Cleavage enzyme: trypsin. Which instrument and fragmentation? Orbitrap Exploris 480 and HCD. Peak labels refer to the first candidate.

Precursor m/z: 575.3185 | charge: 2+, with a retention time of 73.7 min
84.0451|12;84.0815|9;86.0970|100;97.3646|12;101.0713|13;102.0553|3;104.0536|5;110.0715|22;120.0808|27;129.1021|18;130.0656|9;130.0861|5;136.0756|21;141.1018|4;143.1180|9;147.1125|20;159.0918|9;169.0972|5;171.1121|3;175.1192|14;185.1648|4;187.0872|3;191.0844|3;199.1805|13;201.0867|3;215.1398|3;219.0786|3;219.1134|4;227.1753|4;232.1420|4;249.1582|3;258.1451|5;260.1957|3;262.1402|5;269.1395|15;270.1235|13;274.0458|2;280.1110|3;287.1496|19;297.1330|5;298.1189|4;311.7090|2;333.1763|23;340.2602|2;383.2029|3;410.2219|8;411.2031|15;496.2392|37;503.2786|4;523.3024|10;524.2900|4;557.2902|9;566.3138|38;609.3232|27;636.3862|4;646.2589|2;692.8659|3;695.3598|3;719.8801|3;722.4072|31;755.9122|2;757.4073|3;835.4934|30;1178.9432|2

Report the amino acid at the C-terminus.
K, lysine.

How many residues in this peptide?
Residue count: 9.

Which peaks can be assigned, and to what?
84.0451	Imm-E-H2O
84.0815	Imm-K-NH3
86.0970	Imm-L/I
101.0713	a1
102.0553	Imm-E
129.1021	y1-H2O
130.0861	y1-NH3
136.0756	Imm-Y
147.1125	y1
159.0918	Imm-W
199.1805	int(LL-CO)
227.1753	int(LL)
258.1451	y2-H2O
287.1496	a2
297.1330	b2-H2O
298.1189	b2-NH3
333.1763	y3
340.2602	int(LLI)
410.2219	b3-H2O
411.2031	b3-NH3
496.2392	y4
523.3024	b4-H2O
524.2900	b4-NH3
566.3138	precursor-H2O^2
609.3232	y5
636.3862	b5-H2O
722.4072	y6
835.4934	y7

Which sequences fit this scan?
#1 QWLLIYGEK: near certain

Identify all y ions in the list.
y1, y3, y4, y5, y6 and y7.

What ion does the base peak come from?
m/z 86.0970 is labelled Imm-L/I, which refers to the immonium ion of leucine or isoleucine.

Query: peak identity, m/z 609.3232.
m/z 609.3232 is labelled y5, which refers to the last 5 residues (IYGEK), charge 1+.